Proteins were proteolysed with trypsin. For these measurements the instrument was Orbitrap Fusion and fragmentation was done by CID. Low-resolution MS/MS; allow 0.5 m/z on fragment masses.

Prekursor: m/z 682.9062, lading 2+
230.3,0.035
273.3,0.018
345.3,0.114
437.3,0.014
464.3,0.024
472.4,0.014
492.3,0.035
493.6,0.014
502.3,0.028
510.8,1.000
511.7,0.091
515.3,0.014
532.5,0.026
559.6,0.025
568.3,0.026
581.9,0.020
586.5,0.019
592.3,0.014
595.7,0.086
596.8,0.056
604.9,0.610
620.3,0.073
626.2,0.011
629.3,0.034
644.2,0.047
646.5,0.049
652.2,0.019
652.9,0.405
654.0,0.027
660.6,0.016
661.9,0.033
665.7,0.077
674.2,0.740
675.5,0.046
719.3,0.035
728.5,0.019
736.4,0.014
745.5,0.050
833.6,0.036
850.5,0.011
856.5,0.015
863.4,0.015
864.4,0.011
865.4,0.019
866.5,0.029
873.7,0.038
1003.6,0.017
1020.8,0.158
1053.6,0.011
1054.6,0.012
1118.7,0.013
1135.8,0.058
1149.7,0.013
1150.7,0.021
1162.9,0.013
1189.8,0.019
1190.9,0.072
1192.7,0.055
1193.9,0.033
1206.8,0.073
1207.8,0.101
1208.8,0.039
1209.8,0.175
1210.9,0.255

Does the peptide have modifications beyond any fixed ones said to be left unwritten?
Yes, modified as follows: a TMT 6/10/11-plex tag on the N-terminus and a TMT 6/10/11-plex tag on K6.

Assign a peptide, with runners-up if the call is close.
(+229.16)-DFQVNK(+229.16)R [confident, 99%]

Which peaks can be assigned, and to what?
345.3  b1
464.3  a2
492.3  b2
510.8  y6^2
532.5  y2
620.3  b3
646.5  y3
674.2  prec-H2O^2
745.5  y4
833.6  b5
873.7  y5
1020.8  y6
1190.9  b6